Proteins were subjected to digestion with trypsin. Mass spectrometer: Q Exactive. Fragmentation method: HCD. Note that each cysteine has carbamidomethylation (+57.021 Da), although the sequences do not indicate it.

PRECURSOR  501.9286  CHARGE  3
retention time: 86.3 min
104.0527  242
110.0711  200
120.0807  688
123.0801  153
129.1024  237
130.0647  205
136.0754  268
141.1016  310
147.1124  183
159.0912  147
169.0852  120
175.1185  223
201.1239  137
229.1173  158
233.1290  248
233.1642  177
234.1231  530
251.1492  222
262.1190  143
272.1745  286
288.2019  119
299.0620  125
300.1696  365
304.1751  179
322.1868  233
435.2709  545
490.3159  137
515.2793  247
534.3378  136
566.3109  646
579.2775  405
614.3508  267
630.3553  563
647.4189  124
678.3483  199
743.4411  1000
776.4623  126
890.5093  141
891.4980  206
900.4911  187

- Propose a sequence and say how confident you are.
  1) HLALMPYVGDM(ox)LK (prob. 99%)

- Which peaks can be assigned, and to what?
  147.1124 → y_1
579.2775 → y_5
678.3483 → y_6
251.1492 → b_2
322.1868 → b_3
435.2709 → b_4
566.3109 → b_5
129.1024 → y_1-18
515.2793 → y_5-64
614.3508 → y_6-64
304.1751 → b_3-18
104.0527 → imm(M)
110.0711 → imm(H)
136.0754 → imm(Y)